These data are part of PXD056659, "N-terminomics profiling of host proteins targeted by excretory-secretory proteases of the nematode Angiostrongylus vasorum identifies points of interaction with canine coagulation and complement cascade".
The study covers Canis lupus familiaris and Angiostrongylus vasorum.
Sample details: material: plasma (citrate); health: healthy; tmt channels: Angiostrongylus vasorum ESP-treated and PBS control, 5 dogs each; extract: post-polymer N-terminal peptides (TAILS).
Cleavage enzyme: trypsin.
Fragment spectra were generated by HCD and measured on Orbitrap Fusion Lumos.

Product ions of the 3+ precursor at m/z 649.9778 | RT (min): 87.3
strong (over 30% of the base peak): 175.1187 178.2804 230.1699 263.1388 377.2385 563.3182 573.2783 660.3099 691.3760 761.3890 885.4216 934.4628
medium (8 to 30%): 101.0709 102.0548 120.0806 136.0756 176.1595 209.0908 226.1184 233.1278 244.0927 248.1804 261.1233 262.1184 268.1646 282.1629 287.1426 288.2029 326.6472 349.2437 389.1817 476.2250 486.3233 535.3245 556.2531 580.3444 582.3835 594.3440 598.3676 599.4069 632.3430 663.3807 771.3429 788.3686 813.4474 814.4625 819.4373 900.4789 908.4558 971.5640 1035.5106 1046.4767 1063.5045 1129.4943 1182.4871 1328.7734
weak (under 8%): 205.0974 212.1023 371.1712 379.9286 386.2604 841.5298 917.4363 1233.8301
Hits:
#1 [TMT6plex]-FWQQDEPQSPWDR (0.99)
Modifications: a TMT 6/10/11-plex tag on the N-terminus; Chemical formula: C86[13C]4H123N22[15N]O26; Error: +0.1 ppm; Share of listed intensity explained: 59%; Observed mass: 1946.912 Da; Cleavage: one end was not made by the enzyme
Peak assignments: 101.0709 is Q immonium; 102.0548 is E immonium; 120.0806 is F immonium; 175.1187 is y(1); 226.1184 is int(PQ); 230.1699 is cleaved tag; 244.0927 is int(QD); 287.1426 is y(4)++; 349.2437 is a(1); 371.1712 is int(SPW); 377.2385 is b(1); 476.2250 is y(3); 535.3245 is a(2); 556.2531 is y(4)-NH3; 563.3182 is b(2); 573.2783 is y(4); 660.3099 is y(5); 663.3807 is a(3); 691.3760 is b(3); 771.3429 is y(6)-NH3; 788.3686 is y(6); 819.4373 is b(4); 885.4216 is y(7); 917.4363 is b(5)-NH3; 934.4628 is b(5); 1035.5106 is a(6); 1046.4767 is b(6)-NH3; 1063.5045 is b(6); 1129.4943 is y(9)